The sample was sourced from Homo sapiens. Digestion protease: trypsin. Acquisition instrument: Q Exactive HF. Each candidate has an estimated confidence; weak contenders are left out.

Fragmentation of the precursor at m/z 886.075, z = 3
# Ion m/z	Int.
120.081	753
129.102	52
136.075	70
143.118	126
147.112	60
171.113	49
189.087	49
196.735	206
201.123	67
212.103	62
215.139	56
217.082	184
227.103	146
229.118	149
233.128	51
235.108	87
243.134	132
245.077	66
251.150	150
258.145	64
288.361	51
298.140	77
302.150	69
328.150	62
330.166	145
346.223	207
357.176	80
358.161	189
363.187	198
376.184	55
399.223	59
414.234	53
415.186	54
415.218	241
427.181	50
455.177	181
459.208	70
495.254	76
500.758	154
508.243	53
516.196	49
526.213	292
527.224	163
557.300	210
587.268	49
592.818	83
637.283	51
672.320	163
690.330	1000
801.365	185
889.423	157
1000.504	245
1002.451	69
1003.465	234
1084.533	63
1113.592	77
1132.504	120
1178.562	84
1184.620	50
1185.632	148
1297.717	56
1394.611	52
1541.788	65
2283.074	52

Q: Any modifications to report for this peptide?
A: No, there is none to report.

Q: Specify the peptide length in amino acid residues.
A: 23 residues long.

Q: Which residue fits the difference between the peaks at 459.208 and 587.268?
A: Measured gap 128.060 versus residue mass 128.059: a match to glutamine (Q).

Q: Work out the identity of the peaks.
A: 147.112 [y1] | 363.187 [y3] | 690.330 [y6] | 889.423 [y8] | 1003.465 [y9] | 1132.504 [y10] | 1394.611 [y12] | 217.082 [b2] | 330.166 [b3] | 459.208 [b4] | 587.268 [b5] | 1002.451 [b9] | 129.102 [y1-H2O] | 258.145 [y2-H2O] | 672.320 [y6-H2O] | 801.365 [y7-NH3] | 189.087 [a2] | 201.123 [int DL-CO] | 212.103 [int PN] | 215.139 [int LE-CO] | 229.118 [int DL] | 243.134 [int LE] | 328.150 [int PTE] | 358.161 [int DLE] | 376.184 [int FLD] | 120.081 [imm F]

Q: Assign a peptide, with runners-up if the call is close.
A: TDLEQGPNFFLDFENAQPTESEK
Probability correct: 99%
Next best: nothing close